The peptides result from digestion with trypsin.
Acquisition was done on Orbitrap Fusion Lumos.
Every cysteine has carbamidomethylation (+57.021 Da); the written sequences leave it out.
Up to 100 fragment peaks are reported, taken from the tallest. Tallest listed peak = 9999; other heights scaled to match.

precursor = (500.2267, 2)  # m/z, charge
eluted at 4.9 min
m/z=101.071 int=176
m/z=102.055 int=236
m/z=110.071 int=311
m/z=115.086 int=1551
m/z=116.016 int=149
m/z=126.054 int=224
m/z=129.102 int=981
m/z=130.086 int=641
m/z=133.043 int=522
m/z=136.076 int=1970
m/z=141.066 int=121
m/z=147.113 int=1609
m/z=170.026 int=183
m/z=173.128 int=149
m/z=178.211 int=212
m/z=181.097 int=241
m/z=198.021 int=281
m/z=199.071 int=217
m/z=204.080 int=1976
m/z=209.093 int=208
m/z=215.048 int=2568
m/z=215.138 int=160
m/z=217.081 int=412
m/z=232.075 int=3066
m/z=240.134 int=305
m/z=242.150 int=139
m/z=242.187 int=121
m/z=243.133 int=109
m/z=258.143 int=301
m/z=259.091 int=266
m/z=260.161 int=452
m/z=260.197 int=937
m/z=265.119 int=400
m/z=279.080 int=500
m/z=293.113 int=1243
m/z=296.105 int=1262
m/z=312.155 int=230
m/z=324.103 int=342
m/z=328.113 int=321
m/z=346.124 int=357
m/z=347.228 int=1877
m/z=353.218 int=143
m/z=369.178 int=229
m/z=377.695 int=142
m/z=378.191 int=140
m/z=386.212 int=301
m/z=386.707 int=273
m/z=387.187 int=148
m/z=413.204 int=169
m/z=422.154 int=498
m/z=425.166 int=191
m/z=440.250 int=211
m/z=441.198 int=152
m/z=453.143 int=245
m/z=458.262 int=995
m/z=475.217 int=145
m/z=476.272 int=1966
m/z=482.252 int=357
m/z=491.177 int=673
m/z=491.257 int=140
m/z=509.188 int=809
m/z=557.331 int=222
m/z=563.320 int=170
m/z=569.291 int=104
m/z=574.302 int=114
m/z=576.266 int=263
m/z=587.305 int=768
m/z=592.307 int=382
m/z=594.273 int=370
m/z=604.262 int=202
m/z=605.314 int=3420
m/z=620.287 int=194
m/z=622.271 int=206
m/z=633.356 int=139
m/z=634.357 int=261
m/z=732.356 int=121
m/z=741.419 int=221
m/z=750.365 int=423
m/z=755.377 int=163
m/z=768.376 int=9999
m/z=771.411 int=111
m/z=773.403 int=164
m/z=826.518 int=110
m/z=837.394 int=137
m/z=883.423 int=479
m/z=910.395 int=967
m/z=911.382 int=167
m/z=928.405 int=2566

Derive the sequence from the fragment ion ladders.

With m/z 500.2267 and charge 2+, the precursor has a neutral mass of 998.439 Da.

y fragments, read from the C-terminus, starting with one water and one proton (19.018):
y1 147.113: +128.095 = K
y2 260.197: +113.084 = L/I
y3 347.228: +87.031 = S
y4 476.272: +129.044 = E
y5 605.314: +129.042 = E
y6 768.376: +163.062 = Y
y7 928.405: +160.029 = C(+57.02)
From the last y ion up to MH+: 71.04 = A

Matched to ACYEESLK, 998.438 Da calc. The masses do not tell L from I, so that choice is not read from the ladders.

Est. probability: 99%
Labelled peaks: 768.376 y6, 605.314 y5, 232.075 b2, 928.405 y7, 204.080 a2, 136.076 imm. Y, 476.272 y4, 347.228 y3, 147.113 y1, 296.105 int. CY-CO, 293.113 int. YE, 458.262 y4-H2O, 129.102 y1-H2O, 910.395 y7-H2O, 260.197 y2, 509.188 int. YEES, 587.305 y5-H2O, 130.086 y1-NH3, 133.043 imm. C(cam), 422.154 int. YEE, 750.365 y6-H2O, 217.081 int. ES, 265.119 int. YE-CO, 346.124 int. EES, 324.103 int. CY, 328.113 int. EES-H2O, 259.091 int. EE, 453.143 int. CYE, 102.055 imm. E, 199.071 int. ES-H2O, 911.382 y7-NH3, 242.187 y2-H2O